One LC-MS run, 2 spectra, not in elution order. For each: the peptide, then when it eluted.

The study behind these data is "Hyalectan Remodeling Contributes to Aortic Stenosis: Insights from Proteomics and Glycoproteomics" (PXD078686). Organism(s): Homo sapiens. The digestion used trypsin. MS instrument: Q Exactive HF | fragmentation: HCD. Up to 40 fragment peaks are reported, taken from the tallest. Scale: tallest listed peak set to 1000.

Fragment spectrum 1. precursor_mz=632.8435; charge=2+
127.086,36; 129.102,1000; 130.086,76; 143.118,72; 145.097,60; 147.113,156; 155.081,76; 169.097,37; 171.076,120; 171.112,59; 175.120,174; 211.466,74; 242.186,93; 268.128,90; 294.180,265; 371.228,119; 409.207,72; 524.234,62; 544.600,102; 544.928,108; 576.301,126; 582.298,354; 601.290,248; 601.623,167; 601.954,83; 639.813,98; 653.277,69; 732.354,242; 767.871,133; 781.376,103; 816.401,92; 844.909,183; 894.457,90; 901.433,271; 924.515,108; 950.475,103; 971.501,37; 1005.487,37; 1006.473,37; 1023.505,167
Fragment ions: 147.113 y1 | 294.180 y2 | 409.207 y3 | 524.234 y4 | 653.277 y5 | 781.376 y6 | 894.457 y7 | 1023.505 y8 | 576.301 y9(2+) | 242.186 b2 | 371.228 b3 | 971.501 b8 | 129.102 y1-18 | 130.086 y1-17 | 1005.487 y8-18 | 1006.473 y8-17
Best hit: IKEIKEN(deam)DFK, near certain, 99%
Retention time: 12.2 min

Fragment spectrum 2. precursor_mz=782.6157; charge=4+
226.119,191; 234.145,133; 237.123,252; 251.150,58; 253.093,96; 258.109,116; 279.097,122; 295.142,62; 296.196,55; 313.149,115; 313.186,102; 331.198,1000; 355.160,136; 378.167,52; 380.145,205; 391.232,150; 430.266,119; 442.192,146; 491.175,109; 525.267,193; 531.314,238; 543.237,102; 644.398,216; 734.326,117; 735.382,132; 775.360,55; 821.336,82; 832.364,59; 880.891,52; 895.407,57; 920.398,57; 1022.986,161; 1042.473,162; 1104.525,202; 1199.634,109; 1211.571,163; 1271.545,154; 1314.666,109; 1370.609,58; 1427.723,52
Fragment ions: 234.145 y2 | 331.198 y3 | 430.266 y4 | 531.314 y5 | 644.398 y6 | 391.232 y7(2+) | 1199.634 y11 | 1314.666 y12 | 1022.986 y18(2+) | 1104.525 y19(2+) | 1211.571 y21(2+) | 313.149 b3 | 442.192 b4 | 543.237 b5 | 821.336 b7 | 920.398 b8 | 313.186 y3-18 | 295.142 b3-18 | 226.119 internal PQ | 251.150 internal HL | 253.093 internal DH | 258.109 internal QE | 279.097 internal YD | 355.160 internal PQE | 378.167 internal YDV | 380.145 internal TYD
Best hit: SPQETYDVYCYVDHLDGDVFHLTVPSK, near certain, 99%
Retention time: 81.6 min